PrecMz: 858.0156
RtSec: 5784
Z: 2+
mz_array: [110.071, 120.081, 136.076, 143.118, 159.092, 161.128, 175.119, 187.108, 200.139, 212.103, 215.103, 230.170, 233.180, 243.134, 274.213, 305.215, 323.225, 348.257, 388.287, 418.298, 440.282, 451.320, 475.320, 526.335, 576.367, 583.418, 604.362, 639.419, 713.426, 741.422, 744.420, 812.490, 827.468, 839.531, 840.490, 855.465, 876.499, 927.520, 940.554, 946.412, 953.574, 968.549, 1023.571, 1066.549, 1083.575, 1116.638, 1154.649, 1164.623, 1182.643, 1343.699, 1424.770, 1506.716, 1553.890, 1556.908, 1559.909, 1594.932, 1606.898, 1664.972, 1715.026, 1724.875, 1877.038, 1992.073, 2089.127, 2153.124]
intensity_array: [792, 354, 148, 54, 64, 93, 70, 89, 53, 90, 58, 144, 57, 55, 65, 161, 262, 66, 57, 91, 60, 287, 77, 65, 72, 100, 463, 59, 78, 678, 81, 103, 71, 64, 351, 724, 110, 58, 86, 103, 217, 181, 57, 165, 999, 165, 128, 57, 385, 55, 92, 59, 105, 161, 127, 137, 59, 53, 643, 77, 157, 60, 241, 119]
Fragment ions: no assignments
Proposed peptide: none found
Measured neutral mass: 1714.017 Da

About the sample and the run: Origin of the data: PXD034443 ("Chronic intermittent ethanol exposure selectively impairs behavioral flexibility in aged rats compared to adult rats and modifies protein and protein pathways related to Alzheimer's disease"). The sample analysed here came from Rattus norvegicus. Protease: trypsin. The spectra were recorded on Q Exactive HF.